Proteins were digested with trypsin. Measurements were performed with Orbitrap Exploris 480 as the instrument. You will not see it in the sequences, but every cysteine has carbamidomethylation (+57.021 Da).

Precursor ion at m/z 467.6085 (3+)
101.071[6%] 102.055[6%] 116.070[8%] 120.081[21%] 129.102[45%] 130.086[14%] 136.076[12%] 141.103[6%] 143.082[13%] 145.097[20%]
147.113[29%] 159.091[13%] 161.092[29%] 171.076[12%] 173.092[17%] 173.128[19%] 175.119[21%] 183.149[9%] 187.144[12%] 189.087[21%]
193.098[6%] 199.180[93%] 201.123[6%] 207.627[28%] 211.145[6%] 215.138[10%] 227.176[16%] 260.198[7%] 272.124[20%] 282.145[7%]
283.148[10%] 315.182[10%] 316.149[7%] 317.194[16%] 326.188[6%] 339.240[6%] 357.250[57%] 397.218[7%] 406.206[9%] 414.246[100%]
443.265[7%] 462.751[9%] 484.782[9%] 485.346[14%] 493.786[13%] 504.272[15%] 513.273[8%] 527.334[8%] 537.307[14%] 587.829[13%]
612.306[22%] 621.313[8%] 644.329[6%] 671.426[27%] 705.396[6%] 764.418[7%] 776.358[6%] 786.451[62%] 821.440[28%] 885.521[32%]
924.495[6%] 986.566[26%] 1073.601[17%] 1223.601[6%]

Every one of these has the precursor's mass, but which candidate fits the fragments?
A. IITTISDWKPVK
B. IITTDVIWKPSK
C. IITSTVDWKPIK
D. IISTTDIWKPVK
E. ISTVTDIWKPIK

Best fit: C
Number of matched b and y ions: 5 for A, 5 for B, 14 for C, 7 for D and 6 for E.

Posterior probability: 99%
Identified fragments: 129.102 [y1-H2O], 130.086 [y1-NH3], 147.113 [y1], 159.091 [immonium W], 161.092 [internal TS-CO], 171.076 [internal TS-H2O], 173.128 [internal TV-CO], 183.149 [internal PI-CO], 187.144 [internal IT-CO], 189.087 [internal TS], 199.180 [a2], 201.123 [internal TV], 211.145 [internal PI], 215.138 [internal IT], 227.176 [b2], 260.198 [y2], 315.182 [internal WK], 316.149 [internal TVD], 339.240 [y3-H2O], 357.250 [y3], 443.265 [y7^2], 484.782 [y8-H2O^2], 485.346 [y4], 493.786 [y8^2], 537.307 [y9^2], 587.829 [y10^2], 671.426 [y5], 786.451 [y6], 885.521 [y7], 986.566 [y8], 1073.601 [y9]